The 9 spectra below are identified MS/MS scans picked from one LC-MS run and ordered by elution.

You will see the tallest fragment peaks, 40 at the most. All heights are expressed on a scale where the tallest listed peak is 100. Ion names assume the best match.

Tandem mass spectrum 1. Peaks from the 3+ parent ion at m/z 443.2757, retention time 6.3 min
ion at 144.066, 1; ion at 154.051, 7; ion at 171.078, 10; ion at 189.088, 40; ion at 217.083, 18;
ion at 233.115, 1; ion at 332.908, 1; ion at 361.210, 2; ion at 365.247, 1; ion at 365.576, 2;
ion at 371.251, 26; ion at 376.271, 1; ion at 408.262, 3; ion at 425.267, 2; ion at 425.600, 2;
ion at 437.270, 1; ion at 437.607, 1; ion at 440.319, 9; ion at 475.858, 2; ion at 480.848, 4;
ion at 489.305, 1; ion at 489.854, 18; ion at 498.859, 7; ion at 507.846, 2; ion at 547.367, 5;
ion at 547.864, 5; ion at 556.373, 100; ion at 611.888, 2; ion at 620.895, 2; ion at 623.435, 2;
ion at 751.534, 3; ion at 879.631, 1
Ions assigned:
a_2: 189.09
b_2: 217.08
y_2: 233.12
y_3: 361.21
y_9^3+: 371.25
precursor-H2O^3+: 437.27
precursor-H2O^3+ M+1: 437.61
y_4: 489.31
y_8^2+: 507.85
y_9-H2O^2+: 547.37
y_9-NH3^2+: 547.86
y_9^2+: 556.37
y_10-H2O^2+: 611.89
y_10^2+: 620.90
internal PLRKK: 623.44
internal PLRKKK: 751.53
Possible identities:
1. SEPLRKKKKVD - 0.99

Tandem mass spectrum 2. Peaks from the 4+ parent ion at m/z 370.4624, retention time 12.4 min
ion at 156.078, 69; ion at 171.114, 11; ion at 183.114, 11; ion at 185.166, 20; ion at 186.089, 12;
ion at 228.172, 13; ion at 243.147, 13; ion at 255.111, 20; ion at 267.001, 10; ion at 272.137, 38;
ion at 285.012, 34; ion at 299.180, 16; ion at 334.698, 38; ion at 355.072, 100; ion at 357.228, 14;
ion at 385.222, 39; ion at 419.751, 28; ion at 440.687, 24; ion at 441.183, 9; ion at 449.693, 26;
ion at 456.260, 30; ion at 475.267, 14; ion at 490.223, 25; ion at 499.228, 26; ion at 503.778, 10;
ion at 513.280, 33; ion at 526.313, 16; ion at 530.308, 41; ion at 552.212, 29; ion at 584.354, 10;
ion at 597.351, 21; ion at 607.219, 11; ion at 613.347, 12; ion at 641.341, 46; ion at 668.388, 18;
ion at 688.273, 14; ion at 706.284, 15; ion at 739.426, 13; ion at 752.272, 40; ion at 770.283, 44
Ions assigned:
y_1: 156.08
internal VA: 171.11
internal GQ: 186.09
internal NK: 243.15
b_2-NH3: 255.11
b_2: 272.14
y_5^2+: 299.18
y_6^2+: 334.70
a_3: 357.23
b_3: 385.22
y_8^2+: 419.75
b_4: 456.26
y_9-NH3^2+: 475.27
y_10-NH3^2+: 503.78
b_5: 513.28
y_4: 526.31
y_5: 597.35
a_6: 613.35
b_6: 641.34
y_6: 668.39
y_7: 739.43
Possible identities:
1. DRIAGQVAAANKKH - 0.99

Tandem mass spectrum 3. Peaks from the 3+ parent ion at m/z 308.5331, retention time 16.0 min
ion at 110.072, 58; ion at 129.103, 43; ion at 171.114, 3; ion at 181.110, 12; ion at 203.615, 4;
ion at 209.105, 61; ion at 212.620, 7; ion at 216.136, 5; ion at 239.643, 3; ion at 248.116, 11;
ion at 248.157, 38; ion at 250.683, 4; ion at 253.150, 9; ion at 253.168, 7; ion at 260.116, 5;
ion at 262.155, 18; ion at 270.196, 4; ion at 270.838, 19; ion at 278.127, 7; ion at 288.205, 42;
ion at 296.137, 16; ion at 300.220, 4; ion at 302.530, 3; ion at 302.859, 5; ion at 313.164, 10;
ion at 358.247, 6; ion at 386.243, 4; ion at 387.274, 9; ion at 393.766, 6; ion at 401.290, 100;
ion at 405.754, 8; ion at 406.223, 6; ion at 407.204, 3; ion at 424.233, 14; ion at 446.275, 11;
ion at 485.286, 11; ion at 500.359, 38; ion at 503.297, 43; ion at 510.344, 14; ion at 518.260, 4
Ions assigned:
H immonium: 110.07
a_2: 181.11
b_4-H2O^2+: 203.62
b_2: 209.11
b_4^2+: 212.62
internal SK: 216.14
y_4^2+: 250.68
b_5-H2O^2+: 253.15
b_5^2+: 262.16
y_2-H2O: 270.20
b_3-H2O: 278.13
y_2: 288.21
b_3: 296.14
precursor-H2O^3+: 302.53
precursor-NH3^3+: 302.86
y_6^2+: 358.25
internal ASKV: 386.24
y_7^2+: 393.77
y_3: 401.29
b_4-H2O: 406.22
b_4-NH3: 407.20
b_4: 424.23
y_4: 500.36
Possible identities:
1. HASKVLRI - 0.99

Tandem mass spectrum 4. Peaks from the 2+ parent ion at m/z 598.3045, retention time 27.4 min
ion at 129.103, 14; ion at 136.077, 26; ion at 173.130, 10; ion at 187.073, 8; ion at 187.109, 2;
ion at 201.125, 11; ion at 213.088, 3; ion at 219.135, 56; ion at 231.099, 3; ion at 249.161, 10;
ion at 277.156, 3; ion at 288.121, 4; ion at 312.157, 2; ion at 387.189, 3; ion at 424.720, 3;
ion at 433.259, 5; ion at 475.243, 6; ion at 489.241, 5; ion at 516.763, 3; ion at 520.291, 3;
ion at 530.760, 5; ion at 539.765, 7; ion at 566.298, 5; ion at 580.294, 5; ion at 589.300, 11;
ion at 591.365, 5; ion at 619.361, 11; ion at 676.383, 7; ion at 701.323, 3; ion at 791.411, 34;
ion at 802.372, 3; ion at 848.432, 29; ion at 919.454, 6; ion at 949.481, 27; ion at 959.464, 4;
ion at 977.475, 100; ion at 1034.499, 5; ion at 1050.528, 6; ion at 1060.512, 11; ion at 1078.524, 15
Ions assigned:
Y immonium: 136.08
internal GE: 187.07
internal SV: 187.11
y_2-H2O: 201.13
internal ET-H2O: 213.09
y_2: 219.14
internal ET: 231.10
a_2: 249.16
b_2: 277.16
internal GET: 288.12
y_4-H2O: 387.19
b_8^2+: 424.72
b_3: 433.26
b_9^2+: 489.24
b_4: 520.29
b_10-H2O^2+: 530.76
b_10^2+: 539.77
precursor-H2O^2+: 589.30
a_5: 591.37
b_5: 619.36
b_6: 676.38
b_7: 791.41
b_8: 848.43
y_9: 919.45
a_9: 949.48
b_9-H2O: 959.46
b_9: 977.48
a_10: 1050.53
b_10-H2O: 1060.51
b_10: 1078.52
Possible identities:
1. YLRSVGDGETV - 0.99

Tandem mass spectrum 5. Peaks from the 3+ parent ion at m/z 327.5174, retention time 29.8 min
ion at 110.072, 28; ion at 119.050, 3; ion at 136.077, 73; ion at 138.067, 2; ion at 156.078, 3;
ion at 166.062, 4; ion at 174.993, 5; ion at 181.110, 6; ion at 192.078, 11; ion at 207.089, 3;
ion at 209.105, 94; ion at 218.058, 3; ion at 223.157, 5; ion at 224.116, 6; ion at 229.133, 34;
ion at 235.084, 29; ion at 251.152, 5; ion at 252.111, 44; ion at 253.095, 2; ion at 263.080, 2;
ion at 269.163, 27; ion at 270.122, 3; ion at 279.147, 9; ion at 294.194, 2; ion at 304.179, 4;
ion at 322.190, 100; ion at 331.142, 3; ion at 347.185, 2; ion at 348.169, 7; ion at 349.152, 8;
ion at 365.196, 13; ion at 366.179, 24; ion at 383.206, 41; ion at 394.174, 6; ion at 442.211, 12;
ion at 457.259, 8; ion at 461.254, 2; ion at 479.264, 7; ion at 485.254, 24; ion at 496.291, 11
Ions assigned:
H immonium: 110.07
Y immonium: 136.08
a_2: 181.11
b_2: 209.11
internal NH-CO: 224.12
y_2-H2O: 251.15
internal NH: 252.11
y_2: 269.16
a_3: 294.19
b_3-H2O: 304.18
b_3: 322.19
y_3-H2O: 365.20
y_3-NH3: 366.18
y_3: 383.21
a_4: 457.26
y_4-NH3: 479.26
b_4: 485.25
y_4: 496.29
Possible identities:
1. AHIYLNHI - 0.99

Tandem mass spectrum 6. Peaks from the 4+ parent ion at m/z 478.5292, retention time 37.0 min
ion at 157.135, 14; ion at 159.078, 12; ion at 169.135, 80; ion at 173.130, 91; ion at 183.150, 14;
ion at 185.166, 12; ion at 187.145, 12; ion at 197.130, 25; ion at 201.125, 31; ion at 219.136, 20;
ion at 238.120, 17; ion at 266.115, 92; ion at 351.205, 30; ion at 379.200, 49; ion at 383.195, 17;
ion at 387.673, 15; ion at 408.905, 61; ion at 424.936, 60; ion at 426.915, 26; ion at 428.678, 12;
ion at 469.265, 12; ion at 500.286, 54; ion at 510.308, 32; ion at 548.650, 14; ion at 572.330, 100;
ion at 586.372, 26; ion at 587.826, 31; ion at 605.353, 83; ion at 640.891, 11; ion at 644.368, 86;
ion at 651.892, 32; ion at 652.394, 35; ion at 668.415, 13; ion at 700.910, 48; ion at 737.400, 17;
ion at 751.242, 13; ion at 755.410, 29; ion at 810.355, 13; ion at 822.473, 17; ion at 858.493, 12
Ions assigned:
internal AS: 159.08
a_2: 169.14
b_2: 197.13
b_4: 383.20
y_4: 500.29
y_13^3+: 510.31
y_14^3+: 548.65
y_15^3+: 572.33
y_10^2+: 587.83
y_16^3+: 605.35
b_12^2+: 640.89
y_11^2+: 644.37
y_12^2+: 700.91
y_14^2+: 822.47
Possible identities:
1. PVADKLLKRASTMPRLD - 0.99

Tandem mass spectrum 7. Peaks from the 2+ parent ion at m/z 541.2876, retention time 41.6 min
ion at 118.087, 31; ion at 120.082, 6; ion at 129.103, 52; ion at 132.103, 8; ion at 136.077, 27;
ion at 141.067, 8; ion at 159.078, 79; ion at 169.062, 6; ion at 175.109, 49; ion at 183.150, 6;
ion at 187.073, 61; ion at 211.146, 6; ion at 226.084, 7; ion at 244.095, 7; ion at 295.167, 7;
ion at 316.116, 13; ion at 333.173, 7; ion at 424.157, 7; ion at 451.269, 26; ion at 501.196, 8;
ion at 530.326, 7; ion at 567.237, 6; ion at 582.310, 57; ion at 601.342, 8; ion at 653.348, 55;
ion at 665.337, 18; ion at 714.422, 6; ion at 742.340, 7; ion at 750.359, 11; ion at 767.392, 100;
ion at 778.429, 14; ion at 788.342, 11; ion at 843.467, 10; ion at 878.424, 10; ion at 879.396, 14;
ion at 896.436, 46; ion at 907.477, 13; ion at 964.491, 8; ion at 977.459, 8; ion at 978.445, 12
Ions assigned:
y_1: 118.09
F immonium: 120.08
y_2: 175.11
b_5^2+: 333.17
b_5-CH4SO: 601.34
b_5: 665.34
b_6-CH4SO: 714.42
b_6: 778.43
b_7-CH4SO: 843.47
b_8: 964.49
Possible identities:
1. KIFEM[Oxidation]LEGV - 0.99

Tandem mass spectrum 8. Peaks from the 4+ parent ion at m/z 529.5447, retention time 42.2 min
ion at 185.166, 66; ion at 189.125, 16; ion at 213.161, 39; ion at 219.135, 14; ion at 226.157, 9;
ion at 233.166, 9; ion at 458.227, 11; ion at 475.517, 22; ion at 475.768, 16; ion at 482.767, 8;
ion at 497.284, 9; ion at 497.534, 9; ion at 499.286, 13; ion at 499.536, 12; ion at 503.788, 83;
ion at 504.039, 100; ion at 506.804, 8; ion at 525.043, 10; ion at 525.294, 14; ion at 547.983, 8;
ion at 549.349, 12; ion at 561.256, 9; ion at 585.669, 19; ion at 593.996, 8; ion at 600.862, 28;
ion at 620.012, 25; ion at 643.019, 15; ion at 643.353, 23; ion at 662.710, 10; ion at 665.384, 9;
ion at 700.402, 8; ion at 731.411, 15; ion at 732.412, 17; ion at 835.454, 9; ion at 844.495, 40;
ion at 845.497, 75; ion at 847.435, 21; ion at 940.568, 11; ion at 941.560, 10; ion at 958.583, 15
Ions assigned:
y_2: 189.13
b_8^2+: 458.23
y_17^4+: 497.28
y_17^4+ M+1: 497.53
precursor-H2O^4+: 525.04
precursor-NH3^4+: 525.29
y_14^3+: 547.98
b_5: 561.26
b_15^3+: 594.00
y_10^2+: 600.86
y_16^3+: 620.01
b_16^3+: 643.02
b_16^3+ M+1: 643.35
y_17^3+: 662.71
y_11^2+: 665.38
Possible identities:
1. [Acetyl]-SKSESPKEPEQLRKLFIG - 0.90

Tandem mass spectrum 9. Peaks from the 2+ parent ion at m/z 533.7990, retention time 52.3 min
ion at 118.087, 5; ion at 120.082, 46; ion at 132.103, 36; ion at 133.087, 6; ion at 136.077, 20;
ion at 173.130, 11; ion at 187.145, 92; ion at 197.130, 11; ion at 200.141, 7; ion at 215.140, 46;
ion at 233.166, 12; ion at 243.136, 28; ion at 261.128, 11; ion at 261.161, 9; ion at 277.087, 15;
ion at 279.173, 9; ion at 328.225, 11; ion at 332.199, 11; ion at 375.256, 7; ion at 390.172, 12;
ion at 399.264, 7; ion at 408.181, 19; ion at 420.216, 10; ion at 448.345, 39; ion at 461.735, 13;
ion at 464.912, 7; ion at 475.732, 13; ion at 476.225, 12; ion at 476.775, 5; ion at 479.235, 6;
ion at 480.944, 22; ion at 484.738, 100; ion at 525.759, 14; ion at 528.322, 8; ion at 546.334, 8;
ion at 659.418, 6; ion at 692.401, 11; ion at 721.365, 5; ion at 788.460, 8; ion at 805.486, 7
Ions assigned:
F immonium: 120.08
y_1: 132.10
a_2: 187.15
b_2-H2O: 197.13
b_2: 215.14
internal FI-CO: 233.17
y_2-H2O: 243.14
internal IM[Oxidation]: 261.13
internal FI: 261.16
internal M[Oxidation]E: 277.09
b_3: 328.23
internal LAF: 332.20
y_3-H2O: 390.17
b_4: 399.26
y_3: 408.18
internal AFIM[Oxidation]: 479.24
b_5-H2O: 528.32
b_5: 546.33
b_6: 659.42
y_6-H2O: 721.37
y_7-CH4SO: 788.46
Possible identities:
1. TLLAFIM[Oxidation]EL - 0.99

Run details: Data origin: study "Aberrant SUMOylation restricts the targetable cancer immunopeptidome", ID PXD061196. Species sampled: Homo sapiens. Cells lysed in 1% CHAPS; HLA-A/B/C complexes immunopurified with W6/32 antibody, peptides eluted with 1% TFA, C18 desalted; nano-LC-MS/MS data-dependent acquisition on Orbitrap, unspecific Byonic search with netMHCpan binding assignment. Experimental condition: strain: Karpas-1106P; material: cells (cell line); health: primary mediastinal large B-cell lymphoma; extract: HLA class-I bound peptides (W6/32 immunopurification). Enzyme field: none; sample not digested. Spectra were recorded on Q Exactive using HCD fragmentation.